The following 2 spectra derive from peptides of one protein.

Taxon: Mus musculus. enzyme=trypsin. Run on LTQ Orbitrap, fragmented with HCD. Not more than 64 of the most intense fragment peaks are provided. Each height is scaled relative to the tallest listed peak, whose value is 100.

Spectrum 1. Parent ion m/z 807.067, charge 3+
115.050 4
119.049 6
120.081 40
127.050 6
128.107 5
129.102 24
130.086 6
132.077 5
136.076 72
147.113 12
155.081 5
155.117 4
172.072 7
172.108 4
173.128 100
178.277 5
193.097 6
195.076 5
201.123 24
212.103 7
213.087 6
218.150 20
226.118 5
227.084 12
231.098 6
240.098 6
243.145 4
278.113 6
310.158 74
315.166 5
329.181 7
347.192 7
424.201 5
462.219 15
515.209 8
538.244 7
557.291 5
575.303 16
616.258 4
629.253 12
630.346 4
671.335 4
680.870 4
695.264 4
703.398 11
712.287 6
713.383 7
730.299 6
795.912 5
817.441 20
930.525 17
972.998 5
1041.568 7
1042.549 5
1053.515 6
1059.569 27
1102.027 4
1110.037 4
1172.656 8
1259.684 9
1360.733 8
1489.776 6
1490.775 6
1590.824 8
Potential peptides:
1) TVNC(cam)K(bio)TETSIELNKLDEAK [good, 90%]
Identified fragments: y1-H2O = 129.102 | y1-NH3 = 130.086 | y1 = 147.113 | a2 = 173.128 | b2 = 201.123 | internal TE-H2O = 213.087 | y2 = 218.150 | internal TE = 231.098 | internal NK = 243.145 | b3 = 315.166 | y3-H2O = 329.181 | y3 = 347.192 | y4 = 462.219 | internal C(cam)K(bio) = 515.209 | y5-H2O = 557.291 | y5 = 575.303 | internal C(cam)K(bio)T = 616.258 | internal NC(cam)K(bio) = 629.253 | y11 2+ = 630.346 | y12 2+ = 680.870 | y6 = 703.398 | internal NC(cam)K(bio)T = 730.299 | y14 2+ = 795.912 | y7 = 817.441 | y8 = 930.525 | y15 2+ = 972.998 | y9-NH3 = 1042.549 | y9 = 1059.569 | y17 2+ = 1110.037 | y10 = 1172.656 | y11 = 1259.684 | y12 = 1360.733 | y13 = 1489.776 | y13 isotope = 1490.775 | y14 = 1590.824

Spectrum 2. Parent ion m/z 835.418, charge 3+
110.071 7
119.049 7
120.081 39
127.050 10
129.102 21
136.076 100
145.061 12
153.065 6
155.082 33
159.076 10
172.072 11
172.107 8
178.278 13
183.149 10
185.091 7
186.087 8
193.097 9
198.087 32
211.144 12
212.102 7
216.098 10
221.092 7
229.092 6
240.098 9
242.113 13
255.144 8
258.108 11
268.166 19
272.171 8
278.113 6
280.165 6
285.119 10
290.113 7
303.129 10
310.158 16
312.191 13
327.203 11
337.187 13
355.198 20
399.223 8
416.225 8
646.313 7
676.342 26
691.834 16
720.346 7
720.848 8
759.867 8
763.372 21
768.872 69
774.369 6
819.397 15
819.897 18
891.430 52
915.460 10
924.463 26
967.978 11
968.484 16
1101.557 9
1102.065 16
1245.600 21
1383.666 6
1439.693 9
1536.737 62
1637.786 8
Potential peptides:
1) GSASPGLSPLTPGHK(bio)GASPYGSPR [good, 90%]
Identified fragments: H immonium = 110.071 | b2-H2O = 127.050 | Y immonium = 136.076 | b2 = 145.061 | internal PG = 155.082 | internal SA = 159.076 | internal PL-CO = 183.149 | internal SP = 185.091 | internal YG-CO = 193.097 | b3-H2O = 198.087 | internal PL = 211.144 | b3 = 216.098 | internal YG = 221.092 | internal SPG = 242.113 | y2-NH3 = 255.144 | internal PGL = 268.166 | y2 = 272.171 | b4-H2O = 285.119 | b4 = 303.129 | internal PLT = 312.191 | internal SPGL = 355.198 | internal SPLT = 399.223 | y4 = 416.225 | internal PGHK(bio) = 646.313 | y6 = 676.342 | y11 2+ = 691.834 | y12 2+ = 720.346 | y12 2+ isotope = 720.848 | y13-H2O 2+ = 759.867 | y7 = 763.372 | y13 2+ = 768.872 | internal PGHK(bio)GA = 774.369 | y14 2+ = 819.397 | y14 2+ isotope = 819.897 | y9 = 891.430 | y16-H2O 2+ = 915.460 | y16 2+ = 924.463 | y17 2+ = 967.978 | y17 2+ isotope = 968.484 | y20 2+ = 1101.557 | y20 2+ isotope = 1102.065 | y10 = 1245.600 | y12 = 1439.693 | y13 = 1536.737 | y14 = 1637.786

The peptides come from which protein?
Telomere-associated protein RIF1 (Rif1, Q6PR54).